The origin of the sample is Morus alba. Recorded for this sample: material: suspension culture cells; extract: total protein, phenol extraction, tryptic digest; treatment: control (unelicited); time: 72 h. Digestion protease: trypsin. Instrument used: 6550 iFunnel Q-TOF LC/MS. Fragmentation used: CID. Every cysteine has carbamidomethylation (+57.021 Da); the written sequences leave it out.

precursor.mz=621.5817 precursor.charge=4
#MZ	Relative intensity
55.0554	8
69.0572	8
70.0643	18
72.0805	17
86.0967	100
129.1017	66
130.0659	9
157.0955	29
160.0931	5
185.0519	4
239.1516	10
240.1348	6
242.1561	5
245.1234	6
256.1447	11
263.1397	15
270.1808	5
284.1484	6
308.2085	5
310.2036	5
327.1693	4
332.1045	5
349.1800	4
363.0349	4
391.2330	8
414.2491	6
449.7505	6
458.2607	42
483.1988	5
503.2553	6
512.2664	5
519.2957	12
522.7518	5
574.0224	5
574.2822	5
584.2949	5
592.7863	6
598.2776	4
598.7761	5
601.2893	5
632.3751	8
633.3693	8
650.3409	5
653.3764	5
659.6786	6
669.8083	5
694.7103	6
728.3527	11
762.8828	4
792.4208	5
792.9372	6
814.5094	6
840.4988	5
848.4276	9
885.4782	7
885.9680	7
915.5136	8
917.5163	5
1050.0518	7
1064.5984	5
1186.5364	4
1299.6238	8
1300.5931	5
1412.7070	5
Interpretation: GVIDDTIGEGTHFLIPWLQKPF
Estimated confidence: confident, 99%
PTMs: none
Chemical formula: C118H175N27O32
Backbone bonds with an ion: 12 of 21
Protein match: Prohibitin (L484_017655, W9S8G3)
Peptide ends: one end was not made by the enzyme
Order not shown by the fragments: G1-V2, D5-T6, G8-H12, F13-L14, P16-W17, P21-F22
Interpreted peaks:
70.0643	imm. P
72.0805	imm. V
86.0967	imm. L/I
129.1017	a2
157.0955	b2
263.1397	y2
270.1808	b3
391.2330	y3
449.7505	y7-NH3 2+
458.2607	y7 2+
519.2957	y4
598.2776	b12 2+
598.7761	b12 2+ 13C
601.2893	b6
632.3751	y5
653.3764	int. PWLQK
728.3527	b14 2+
885.4782	y15 2+
915.5136	y7
1050.0518	y18 2+